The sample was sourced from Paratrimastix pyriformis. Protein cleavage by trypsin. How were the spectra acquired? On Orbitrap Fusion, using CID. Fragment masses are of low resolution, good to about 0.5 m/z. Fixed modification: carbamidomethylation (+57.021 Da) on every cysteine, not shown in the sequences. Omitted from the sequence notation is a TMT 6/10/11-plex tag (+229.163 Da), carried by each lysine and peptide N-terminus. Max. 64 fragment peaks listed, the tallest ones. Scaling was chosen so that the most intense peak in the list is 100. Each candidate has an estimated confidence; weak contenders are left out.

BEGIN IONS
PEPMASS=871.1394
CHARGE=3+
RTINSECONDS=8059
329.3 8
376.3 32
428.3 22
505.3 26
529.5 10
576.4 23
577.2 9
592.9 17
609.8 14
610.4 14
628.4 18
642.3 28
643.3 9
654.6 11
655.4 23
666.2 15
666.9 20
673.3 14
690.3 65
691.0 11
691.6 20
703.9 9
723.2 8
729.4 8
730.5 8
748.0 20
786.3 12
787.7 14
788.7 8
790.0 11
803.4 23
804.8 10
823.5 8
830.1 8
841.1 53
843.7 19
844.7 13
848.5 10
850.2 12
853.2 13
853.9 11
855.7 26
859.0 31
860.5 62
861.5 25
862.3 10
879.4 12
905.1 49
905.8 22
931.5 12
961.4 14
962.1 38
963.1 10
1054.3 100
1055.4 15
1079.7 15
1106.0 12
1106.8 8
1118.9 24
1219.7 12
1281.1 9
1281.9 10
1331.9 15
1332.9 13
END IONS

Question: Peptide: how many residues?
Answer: Length: 21 residues.

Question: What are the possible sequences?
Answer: VVTISGPDGYIYDAAGLNAEK
Probability correct: 0.99
Other possibilities: none

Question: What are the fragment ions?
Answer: y1 (376.3), b2 (428.3), y2 (505.3), y3 (576.4), y3 13C (577.2), b10++ (609.8), b4 (642.3), b4 13C (643.3), b11++ (666.2), y4-NH3 (673.3), y4 (690.3), b5 (729.4), b12++ (748.0), y5 (803.4), b14++ (841.1), y6 (860.5), y6 13C (861.5), b16++ (905.1), y7 (931.5), b17++ (961.4), b19++ (1054.3), b20++ (1118.9)

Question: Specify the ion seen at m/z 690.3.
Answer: m/z 690.3 is identified as y4, representing the last 4 residues (NAEK), charge 1+.

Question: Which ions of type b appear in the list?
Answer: b2, b4, b5, b10, b11, b12, b14, b16, b17, b19 and b20.

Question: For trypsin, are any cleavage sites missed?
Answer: No, none.

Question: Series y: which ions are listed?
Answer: y1, y2, y3, y4, y5, y6 and y7.